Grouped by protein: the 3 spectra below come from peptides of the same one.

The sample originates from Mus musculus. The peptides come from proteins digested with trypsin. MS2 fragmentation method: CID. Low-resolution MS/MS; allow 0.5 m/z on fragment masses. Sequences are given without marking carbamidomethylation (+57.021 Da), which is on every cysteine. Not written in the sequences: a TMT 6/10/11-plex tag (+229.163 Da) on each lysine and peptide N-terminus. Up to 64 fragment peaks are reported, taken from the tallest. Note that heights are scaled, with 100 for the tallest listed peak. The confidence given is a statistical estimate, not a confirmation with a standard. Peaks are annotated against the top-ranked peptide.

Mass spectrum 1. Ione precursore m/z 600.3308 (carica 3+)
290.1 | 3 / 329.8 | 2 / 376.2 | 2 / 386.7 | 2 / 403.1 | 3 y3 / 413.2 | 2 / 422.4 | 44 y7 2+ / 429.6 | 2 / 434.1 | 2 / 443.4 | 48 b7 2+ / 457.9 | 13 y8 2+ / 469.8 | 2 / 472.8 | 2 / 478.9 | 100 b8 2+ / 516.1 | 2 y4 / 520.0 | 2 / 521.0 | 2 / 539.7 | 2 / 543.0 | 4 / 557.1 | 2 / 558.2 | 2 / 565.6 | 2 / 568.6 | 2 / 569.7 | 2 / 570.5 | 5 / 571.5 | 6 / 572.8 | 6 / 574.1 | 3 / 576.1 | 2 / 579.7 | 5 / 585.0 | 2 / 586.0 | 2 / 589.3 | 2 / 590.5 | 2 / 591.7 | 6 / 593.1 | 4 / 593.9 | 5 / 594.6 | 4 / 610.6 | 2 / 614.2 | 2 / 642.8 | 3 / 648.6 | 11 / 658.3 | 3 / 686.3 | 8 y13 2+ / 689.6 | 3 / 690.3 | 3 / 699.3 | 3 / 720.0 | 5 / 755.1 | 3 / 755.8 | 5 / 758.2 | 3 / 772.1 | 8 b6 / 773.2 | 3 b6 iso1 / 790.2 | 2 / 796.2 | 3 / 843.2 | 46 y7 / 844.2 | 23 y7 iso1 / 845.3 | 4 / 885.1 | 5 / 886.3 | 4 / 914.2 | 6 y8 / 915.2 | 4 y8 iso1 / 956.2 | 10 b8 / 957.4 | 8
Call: TPETGGLAPETLLDR, probability 99%

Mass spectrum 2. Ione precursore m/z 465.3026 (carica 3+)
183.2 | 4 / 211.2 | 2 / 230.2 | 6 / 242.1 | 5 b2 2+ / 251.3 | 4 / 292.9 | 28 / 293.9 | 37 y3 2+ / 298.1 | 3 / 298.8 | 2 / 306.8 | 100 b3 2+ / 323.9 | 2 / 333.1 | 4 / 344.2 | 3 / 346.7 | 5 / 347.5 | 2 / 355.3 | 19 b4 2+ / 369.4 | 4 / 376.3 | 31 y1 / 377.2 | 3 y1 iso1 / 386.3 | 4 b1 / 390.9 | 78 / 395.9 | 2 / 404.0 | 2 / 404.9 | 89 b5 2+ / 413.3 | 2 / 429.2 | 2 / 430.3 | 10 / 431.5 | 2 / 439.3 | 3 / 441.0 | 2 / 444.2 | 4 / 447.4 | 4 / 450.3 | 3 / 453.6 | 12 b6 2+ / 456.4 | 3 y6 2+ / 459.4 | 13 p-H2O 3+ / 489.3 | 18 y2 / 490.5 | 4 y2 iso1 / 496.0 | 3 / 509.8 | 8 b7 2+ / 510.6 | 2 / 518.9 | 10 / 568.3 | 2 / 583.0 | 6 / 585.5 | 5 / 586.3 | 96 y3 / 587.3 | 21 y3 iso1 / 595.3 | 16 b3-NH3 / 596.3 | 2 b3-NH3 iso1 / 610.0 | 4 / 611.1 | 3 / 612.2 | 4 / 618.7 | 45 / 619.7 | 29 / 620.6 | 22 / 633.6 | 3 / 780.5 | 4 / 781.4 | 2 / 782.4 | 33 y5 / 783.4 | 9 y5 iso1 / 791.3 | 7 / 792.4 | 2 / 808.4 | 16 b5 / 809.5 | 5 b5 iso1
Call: RPEPVPLK, probability 99%

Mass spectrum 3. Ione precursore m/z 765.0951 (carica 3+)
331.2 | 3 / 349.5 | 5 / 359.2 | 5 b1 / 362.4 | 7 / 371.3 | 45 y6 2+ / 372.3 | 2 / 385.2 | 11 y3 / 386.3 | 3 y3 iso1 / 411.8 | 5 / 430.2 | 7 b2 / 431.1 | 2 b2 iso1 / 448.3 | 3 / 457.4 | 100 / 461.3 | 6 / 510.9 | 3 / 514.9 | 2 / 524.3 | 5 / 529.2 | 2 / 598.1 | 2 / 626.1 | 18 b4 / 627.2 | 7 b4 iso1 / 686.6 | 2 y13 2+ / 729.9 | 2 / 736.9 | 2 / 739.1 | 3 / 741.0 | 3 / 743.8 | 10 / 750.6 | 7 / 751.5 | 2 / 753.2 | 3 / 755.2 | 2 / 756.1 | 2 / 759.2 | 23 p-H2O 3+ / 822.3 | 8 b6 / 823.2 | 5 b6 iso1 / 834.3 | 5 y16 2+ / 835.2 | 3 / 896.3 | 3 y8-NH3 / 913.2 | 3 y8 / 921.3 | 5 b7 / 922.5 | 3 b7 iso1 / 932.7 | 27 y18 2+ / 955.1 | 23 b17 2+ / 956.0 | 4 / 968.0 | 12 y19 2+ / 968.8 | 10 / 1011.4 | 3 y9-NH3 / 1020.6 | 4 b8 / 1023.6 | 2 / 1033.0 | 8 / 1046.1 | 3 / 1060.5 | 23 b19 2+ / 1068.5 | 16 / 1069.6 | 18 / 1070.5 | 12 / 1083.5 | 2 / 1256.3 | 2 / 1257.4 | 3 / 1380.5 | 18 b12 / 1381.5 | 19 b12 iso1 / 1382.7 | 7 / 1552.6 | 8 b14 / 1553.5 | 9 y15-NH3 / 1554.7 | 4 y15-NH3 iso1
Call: EAPVPVVVSSADGDTVRPLR, probability 99%

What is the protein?
Serine/threonine-protein kinase LMTK3 (Lmtk3, Q5XJV6).

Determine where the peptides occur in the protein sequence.
TPETGGLAPETLLDR (1014-1028), RPEPVPLK (1131-1138), EAPVPVVVSSADGDTVRPLR (1272-1291).

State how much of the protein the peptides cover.
In residues: 43 of 1424, or 3%.